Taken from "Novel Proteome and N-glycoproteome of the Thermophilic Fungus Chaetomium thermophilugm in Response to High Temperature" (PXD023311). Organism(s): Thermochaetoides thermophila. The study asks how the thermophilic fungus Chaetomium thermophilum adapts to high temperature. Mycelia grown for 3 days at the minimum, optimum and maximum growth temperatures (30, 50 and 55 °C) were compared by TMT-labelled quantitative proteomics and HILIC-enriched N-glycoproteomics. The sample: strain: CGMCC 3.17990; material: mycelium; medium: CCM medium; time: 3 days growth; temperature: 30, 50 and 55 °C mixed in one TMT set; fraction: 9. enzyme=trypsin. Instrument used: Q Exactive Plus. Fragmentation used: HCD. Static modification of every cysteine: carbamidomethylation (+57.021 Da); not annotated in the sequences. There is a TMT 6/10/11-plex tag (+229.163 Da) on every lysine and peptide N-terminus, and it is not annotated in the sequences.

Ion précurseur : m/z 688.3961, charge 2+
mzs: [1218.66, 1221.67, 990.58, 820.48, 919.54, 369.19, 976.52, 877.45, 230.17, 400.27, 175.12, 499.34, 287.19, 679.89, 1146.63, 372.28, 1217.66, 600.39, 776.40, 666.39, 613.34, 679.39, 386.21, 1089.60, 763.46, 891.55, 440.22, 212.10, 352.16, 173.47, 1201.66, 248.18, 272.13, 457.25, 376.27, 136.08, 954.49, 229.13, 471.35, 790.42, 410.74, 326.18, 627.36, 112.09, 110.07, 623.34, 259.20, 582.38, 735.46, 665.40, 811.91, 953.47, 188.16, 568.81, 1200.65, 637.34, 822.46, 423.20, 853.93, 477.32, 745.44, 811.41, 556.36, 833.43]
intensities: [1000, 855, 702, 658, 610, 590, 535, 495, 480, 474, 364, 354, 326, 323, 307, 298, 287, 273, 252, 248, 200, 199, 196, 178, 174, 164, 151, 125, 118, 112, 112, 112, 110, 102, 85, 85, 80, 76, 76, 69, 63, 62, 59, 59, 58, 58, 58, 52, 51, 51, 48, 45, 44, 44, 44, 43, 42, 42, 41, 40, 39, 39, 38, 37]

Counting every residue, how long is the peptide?
Its length is 11 residues.

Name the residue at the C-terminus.
R, that is, arginine.

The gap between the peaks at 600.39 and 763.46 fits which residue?
The gap amounts to 163.07; the matching residue is tyrosine (Y) at residue mass 163.06.

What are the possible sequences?
GIVTYGVAPNR, probability 99%

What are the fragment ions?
{"112.09": "immonium R-17", "136.08": "immonium Y", "175.12": "y_1", "212.10": "internal PN", "230.17": "tag ion", "259.20": "a_1", "272.13": "y_2-17", "287.19": "b_1", "369.19": "y_3-17", "372.28": "a_2", "386.21": "y_3", "400.27": "b_2", "440.22": "y_4-17", "457.25": "y_4", "471.35": "a_3", "499.34": "b_3", "582.38": "b_4-18", "600.39": "b_4", "613.34": "y_6", "679.39": "precursor-18^2+", "679.89": "precursor-17^2+", "735.46": "a_5", "745.44": "b_5-18", "763.46": "b_5", "776.40": "y_7", "820.48": "b_6", "877.45": "y_8", "891.55": "a_7", "919.54": "b_7", "976.52": "y_9", "990.58": "b_8", "1089.60": "y_10"}

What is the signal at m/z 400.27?
m/z 400.27, ion b_2, the first 2 residues (GI), charge 1+.

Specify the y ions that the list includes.
y1, y3, y4, y6, y7, y8, y9 and y10.